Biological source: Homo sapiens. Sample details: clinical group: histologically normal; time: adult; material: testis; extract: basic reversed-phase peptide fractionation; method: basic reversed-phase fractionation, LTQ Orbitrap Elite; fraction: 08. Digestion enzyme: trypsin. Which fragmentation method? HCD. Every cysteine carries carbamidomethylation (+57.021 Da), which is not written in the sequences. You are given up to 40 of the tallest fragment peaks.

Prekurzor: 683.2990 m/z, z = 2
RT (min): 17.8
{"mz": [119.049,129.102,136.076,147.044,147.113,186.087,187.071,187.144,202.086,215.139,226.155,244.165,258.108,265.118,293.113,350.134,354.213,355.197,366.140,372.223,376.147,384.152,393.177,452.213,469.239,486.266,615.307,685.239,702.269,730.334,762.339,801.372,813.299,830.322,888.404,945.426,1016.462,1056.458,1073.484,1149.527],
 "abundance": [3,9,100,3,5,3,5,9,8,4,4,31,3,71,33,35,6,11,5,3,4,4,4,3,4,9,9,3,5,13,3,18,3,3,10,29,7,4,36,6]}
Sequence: YEGAGSAN[Deamidated]ENQPK
Reliability: 99%
Modified residues: deamidation on N8; Molecular formula: C56H84N16O24; Intensity explained: 87%; Precursor neutral mass: 1364.583 Da; Stretches of unproven order: Y1-E2
Fragment annotation: 129.102 [y1-H2O], 136.076 [imm Y], 147.113 [y1], 186.087 [internal GAG], 187.071 [internal EG], 226.155 [y2-H2O], 244.165 [y2], 258.108 [internal EGA], 265.118 [a2], 293.113 [b2], 350.134 [b3], 354.213 [y3-H2O], 355.197 [y3-NH3], 372.223 [y3], 469.239 [y4-NH3], 486.266 [y4], 615.307 [y5], 730.334 [y6], 801.372 [y7], 888.404 [y8], 945.426 [y9], 1016.462 [y10], 1056.458 [y11-NH3], 1073.484 [y11]